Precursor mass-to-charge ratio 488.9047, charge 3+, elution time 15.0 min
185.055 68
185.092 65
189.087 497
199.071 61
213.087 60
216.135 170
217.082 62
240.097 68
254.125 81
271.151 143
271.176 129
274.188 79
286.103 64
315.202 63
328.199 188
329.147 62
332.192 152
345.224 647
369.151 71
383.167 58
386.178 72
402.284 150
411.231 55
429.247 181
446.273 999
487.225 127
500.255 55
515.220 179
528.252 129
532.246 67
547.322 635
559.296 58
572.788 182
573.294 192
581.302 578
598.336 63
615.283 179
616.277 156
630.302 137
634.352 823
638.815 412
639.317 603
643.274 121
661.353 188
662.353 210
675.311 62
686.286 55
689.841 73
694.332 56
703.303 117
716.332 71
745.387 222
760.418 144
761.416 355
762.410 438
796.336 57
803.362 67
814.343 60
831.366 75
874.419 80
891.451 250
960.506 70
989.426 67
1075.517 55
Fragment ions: y3 = 345.22, y4 = 446.27, y5 = 547.32, y6 = 634.35, y7 = 762.41, y8 = 891.45, y10^2 = 581.30, y11^2 = 638.82, b2 = 189.09, b6 = 703.30, b7 = 831.37, y2-NH3 = 271.18, y3-NH3 = 328.20, y4-NH3 = 429.25, y7-NH3 = 745.39, y8-NH3 = 874.42, y10-NH3^2 = 572.79, y11-NH3^2 = 630.30, b3-H2O = 286.10, a7 = 803.36, internal TD-H2O = 199.07, internal TD = 217.08, internal NR = 271.15, internal DNR = 386.18, internal TDNR = 487.23, internal DNRE = 515.22, internal NREQ = 528.25, y10-NH3^2 13C = 573.29, y11^2 13C = 639.32
Candidate peptides:
1) STDNREQSTTGIR, 0.99
Mods: none
Calculated monoisotopic mass: 1463.6964 Da
Bonds covered: 8 of 12
Protein match: RRM domain-containing protein (LMXM_33_2700, E9B560)
Protein positions: 167-179
Protein's organism: Leishmania mexicana
Neutral mass: 1463.692 Da
Residues the ladder does not order: S1-T2, N4-R5, G11-R13

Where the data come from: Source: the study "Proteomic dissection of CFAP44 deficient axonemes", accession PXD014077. Taxon: Leishmania mexicana MHOM/GT/2001/U1103. Experimental condition: strain: MHOM/GT/2001/U1103 Cas9 T7; material: flagellar skeletons (axonemes) of promastigotes; genotype: parental (Cas9 T7); extract: detergent- and salt-insoluble flagellar skeleton fraction. Proteins were subjected to digestion with trypsin. For these measurements the instrument was Q Exactive and fragmentation was done by HCD.